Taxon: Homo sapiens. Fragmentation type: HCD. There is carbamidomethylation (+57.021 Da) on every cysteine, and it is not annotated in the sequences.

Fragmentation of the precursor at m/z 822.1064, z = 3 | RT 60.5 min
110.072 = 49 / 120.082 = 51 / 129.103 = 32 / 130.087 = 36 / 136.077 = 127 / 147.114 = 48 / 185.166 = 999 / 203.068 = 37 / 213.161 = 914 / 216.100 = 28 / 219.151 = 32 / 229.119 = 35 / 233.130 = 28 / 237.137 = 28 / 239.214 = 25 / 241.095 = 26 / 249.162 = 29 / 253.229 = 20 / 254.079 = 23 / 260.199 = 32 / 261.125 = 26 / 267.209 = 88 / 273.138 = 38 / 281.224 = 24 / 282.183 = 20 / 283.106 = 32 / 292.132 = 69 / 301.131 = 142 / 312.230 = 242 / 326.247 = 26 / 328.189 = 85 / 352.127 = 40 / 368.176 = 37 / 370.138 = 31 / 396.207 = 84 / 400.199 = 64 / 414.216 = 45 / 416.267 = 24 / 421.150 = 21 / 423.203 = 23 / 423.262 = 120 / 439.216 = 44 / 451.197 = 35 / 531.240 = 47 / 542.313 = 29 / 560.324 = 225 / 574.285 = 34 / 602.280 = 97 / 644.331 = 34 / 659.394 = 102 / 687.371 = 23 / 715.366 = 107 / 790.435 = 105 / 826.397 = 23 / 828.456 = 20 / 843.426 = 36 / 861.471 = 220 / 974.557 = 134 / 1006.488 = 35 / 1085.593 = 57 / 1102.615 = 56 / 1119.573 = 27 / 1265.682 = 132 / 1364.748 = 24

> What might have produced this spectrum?
VIVLDSSQGNSVYQIAMVHYIK - 0.99

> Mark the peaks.
147.114 (y(1)), 260.199 (y(2)), 423.262 (y(3)), 560.324 (y(4)), 659.394 (y(5)), 790.435 (y(6)), 861.471 (y(7)), 974.557 (y(8)), 1102.615 (y(9)), 1265.682 (y(10)), 1364.748 (y(11)), 213.161 (b(2)), 312.230 (b(3)), 129.103 (y(1)-H2O), 130.087 (y(1)-NH3), 542.313 (y(4)-H2O), 1085.593 (y(9)-NH3), 185.166 (a(2)), 203.068 (DS internal), 216.100 (SQ internal), 229.119 (LD internal), 237.137 (VH internal), 273.138 (HY-CO internal), 292.132 (YQ internal), 301.131 (HY internal), 326.247 (IVL internal), 328.189 (VLD internal), 368.176 (MVH internal), 400.199 (VHY internal), 414.216 (HYI internal), 439.216 (AMVH internal), 531.240 (MVHY internal), 110.072 (H immonium), 136.077 (Y immonium)

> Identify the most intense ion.
That's a(2) at m/z 185.166, in other words the first 2 residues (VI), charge 1+, minus CO.

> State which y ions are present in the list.
y1, y2, y3, y4, y5, y6, y7, y8, y9, y10 and y11.